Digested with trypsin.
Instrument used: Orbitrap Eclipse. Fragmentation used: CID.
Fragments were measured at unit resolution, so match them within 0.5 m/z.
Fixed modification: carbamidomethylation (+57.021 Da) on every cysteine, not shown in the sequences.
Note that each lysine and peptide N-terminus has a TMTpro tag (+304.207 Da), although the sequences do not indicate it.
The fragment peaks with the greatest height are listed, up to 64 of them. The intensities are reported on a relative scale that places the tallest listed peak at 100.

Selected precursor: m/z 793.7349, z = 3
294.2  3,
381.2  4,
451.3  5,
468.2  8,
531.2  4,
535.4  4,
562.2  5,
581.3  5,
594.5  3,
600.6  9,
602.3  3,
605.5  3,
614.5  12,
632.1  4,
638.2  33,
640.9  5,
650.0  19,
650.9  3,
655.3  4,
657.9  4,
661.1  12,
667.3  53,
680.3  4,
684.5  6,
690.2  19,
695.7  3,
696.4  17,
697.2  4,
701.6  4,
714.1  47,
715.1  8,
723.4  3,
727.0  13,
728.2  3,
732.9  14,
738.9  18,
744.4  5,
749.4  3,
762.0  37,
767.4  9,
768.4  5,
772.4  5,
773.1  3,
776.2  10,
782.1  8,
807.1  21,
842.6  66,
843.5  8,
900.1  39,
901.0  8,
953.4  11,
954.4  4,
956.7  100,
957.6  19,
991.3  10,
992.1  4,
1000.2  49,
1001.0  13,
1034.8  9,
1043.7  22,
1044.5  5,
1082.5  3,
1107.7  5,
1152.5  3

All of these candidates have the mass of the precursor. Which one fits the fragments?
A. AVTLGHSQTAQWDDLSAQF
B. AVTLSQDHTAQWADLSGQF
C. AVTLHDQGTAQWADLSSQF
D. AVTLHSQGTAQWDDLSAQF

AVTLHDQGTAQWADLSSQF, labeled C. b and y ions matched: 5 for A, 5 for B, 19 for C and 5 for D.

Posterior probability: 0.99
Fragment assignments: 294.2 is y2 | 381.2 is y3 | 468.2 is y4 | 581.3 is y5 | 696.4 is y6 | 767.4 is y7 | 953.4 is y8 | 1152.5 is y10 | 535.4 is b7 2+ | 614.5 is b9 2+ | 650.0 is b10 2+ | 714.1 is b11 2+ | 807.1 is b12 2+ | 842.6 is b13 2+ | 900.1 is b14 2+ | 956.7 is b15 2+ | 1000.2 is b16 2+ | 1043.7 is b17 2+ | 1107.7 is b18 2+ | 451.3 is y4-NH3 | 749.4 is y7-H2O | 991.3 is b16-H2O 2+ | 697.2 is y6 M+1 | 768.4 is y7 M+1 | 954.4 is y8 M+1